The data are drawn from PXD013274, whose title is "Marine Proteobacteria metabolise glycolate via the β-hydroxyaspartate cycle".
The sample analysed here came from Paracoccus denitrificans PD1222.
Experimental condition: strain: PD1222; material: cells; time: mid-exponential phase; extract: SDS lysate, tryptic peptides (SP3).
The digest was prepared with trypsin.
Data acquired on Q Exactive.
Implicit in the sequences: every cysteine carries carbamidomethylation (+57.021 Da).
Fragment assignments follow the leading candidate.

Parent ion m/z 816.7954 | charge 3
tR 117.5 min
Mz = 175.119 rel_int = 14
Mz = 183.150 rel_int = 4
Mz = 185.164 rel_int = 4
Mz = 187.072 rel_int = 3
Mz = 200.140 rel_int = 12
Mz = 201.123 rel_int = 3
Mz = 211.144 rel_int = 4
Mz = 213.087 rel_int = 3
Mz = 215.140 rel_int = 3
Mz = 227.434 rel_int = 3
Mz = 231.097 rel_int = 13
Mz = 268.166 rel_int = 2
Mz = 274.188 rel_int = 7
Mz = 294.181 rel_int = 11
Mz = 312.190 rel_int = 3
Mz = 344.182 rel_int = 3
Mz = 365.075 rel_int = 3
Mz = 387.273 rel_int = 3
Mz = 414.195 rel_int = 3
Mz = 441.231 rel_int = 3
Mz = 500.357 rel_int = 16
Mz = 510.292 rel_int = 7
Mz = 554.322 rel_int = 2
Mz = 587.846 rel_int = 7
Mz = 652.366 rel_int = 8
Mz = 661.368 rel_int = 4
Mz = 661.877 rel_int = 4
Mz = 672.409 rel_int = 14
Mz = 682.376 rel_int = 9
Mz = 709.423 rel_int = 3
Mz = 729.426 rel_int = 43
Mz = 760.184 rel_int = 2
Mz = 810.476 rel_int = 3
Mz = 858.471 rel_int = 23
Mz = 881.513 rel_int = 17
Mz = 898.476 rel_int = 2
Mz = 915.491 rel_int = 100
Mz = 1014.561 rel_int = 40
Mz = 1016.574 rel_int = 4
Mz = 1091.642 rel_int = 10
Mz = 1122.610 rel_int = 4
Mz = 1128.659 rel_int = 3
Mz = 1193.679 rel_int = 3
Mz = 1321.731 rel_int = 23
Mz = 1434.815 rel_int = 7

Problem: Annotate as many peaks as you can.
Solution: 175.119 is y1, 274.188 is y2, 387.273 is y3, 500.357 is y4, 672.409 is y6, 729.426 is y7, 858.471 is y8, 915.491 is y9, 1014.561 is y10, 200.140 is b2, 709.423 is b7, 810.476 is b8, 881.513 is b9, 1091.642 is b11, 1321.731 is b13, 661.368 is b13²⁺, 1434.815 is b14, 898.476 is y9-NH3, 587.846 is b12-H2O²⁺, 652.366 is b13-H2O²⁺, 183.150 is PI-CO internal, 187.072 is GE internal, 211.144 is PI internal, 213.087 is ET-H2O internal, 215.140 is IT internal, 231.097 is ET internal, 268.166 is PGL internal, 294.181 is PIT-H2O internal, 312.190 is PIT internal, 344.182 is LET internal, 510.292 is PGLLE internal, 554.322 is PITEI internal

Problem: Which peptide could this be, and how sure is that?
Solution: AKPGLLETAPITEIVGEGGDLLVR
Assignment confidence: 0.99

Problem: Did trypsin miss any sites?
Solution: None were missed.

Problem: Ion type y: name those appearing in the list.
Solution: y1, y2, y3, y4, y6, y7, y8, y9 and y10.

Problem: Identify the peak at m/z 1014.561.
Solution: mz=1014.561; ion=y10; description=the last 10 residues (VGEGGDLLVR), charge 1+